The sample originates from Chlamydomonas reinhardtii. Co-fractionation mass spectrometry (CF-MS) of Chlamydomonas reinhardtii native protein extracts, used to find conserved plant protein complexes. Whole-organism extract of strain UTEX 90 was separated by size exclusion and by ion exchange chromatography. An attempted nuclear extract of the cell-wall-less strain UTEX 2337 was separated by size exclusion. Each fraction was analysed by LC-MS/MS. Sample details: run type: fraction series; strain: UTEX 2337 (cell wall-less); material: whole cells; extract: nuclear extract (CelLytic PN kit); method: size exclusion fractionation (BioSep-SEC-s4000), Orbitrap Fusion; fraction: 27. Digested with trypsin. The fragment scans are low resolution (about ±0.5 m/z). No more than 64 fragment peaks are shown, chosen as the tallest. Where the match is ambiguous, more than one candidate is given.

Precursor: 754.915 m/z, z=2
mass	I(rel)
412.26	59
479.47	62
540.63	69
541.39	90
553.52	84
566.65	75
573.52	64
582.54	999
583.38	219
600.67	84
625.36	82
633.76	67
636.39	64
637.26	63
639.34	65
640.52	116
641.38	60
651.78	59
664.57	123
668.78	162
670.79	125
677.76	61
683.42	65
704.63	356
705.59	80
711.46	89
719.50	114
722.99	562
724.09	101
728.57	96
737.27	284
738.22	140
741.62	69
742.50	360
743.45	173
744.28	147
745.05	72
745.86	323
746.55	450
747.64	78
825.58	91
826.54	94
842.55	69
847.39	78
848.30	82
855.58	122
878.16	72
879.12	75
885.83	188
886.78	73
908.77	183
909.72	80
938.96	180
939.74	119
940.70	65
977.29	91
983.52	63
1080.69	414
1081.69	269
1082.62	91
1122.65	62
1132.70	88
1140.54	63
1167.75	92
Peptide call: QAAASPGALPAALQSR
Assignment confidence: 0.90
Modified residues: none
Calculated mass: 1507.8107 Da
Intensity explained: 22%
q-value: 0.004
Protein's organism: Chlamydomonas reinhardtii
Peak assignments:
y11+	1080.69
y7+	742.50
parent-H2O++	745.86
y11+ M+1	1081.69
y7+ M+1	743.45
y8+	855.58
y12+	1167.75
b10-NH3+	847.39
b8-H2O+	636.39
y10+	983.52
b5-NH3+	412.26